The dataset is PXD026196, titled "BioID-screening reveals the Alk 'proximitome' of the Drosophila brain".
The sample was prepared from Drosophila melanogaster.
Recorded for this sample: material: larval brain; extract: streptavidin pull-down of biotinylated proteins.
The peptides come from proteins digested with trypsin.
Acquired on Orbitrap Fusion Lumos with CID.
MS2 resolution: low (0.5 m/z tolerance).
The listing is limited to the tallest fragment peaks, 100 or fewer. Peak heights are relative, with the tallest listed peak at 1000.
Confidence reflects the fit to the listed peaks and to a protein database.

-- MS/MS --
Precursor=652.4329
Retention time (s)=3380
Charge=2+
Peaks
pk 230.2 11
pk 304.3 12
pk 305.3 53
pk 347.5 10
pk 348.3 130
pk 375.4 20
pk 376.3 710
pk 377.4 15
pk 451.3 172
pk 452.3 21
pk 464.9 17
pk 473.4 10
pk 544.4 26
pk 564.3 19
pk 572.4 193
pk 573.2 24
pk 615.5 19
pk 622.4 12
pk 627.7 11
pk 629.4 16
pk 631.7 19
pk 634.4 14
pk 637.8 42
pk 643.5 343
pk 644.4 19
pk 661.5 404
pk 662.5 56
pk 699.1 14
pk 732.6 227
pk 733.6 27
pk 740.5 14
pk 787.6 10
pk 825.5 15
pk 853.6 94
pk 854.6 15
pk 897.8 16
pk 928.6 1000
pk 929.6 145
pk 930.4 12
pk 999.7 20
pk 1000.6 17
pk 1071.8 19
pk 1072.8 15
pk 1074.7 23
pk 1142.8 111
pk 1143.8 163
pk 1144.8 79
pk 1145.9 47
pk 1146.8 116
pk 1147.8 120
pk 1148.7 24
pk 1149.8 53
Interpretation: (+304.21)-APVAPIK(+304.21), very high
PTMs: a TMTpro tag on the N-terminus and a TMTpro tag on K7; Calculated monoisotopic mass: 1302.8521 Da; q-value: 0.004; Stretches of unproven order: P2-V3
Peak annotations: 348.3 -> a1; 376.3 -> b1; 377.4 -> b1 iso1; 451.3 -> y1; 452.3 -> y1 iso1; 544.4 -> a3; 572.4 -> b3; 573.2 -> b3 iso1; 661.5 -> y3; 662.5 -> y3 iso1; 732.6 -> y4; 733.6 -> y4 iso1; 740.5 -> b5; 853.6 -> b6; 854.6 -> b6 iso1; 928.6 -> y6; 929.6 -> y6 iso1